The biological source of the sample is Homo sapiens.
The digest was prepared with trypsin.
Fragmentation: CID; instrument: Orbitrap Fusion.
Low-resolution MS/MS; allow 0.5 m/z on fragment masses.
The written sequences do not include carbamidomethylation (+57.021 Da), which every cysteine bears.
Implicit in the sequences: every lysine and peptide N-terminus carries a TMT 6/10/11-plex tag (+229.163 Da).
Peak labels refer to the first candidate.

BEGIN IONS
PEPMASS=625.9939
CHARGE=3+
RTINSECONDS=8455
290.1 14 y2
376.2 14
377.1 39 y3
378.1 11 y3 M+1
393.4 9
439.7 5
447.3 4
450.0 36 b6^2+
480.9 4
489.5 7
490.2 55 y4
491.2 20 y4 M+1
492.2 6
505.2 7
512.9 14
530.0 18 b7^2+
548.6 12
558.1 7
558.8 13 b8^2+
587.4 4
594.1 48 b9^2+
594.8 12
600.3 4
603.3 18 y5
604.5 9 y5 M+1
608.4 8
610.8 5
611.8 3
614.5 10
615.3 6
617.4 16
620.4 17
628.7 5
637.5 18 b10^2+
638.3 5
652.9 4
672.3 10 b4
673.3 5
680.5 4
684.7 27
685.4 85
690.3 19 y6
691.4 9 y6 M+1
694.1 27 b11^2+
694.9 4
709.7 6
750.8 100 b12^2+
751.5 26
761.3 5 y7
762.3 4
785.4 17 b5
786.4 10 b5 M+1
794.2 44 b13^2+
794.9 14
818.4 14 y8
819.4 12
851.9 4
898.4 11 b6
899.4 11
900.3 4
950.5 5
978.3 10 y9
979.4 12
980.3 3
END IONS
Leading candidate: SPQ[Deamidated]ELLCGASLISDR, probability 90%
Modifications: deamidation on Q3; Formula: C76[13C]4H135N20[15N]O28S; Calculated monoisotopic mass: 1874.9611 Da; Error: -0.6 ppm; Explained intensity: 58%; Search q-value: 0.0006; Measured neutral mass: 1874.960 Da; Order not fixed by the main ion series: S1-E4, D14-R15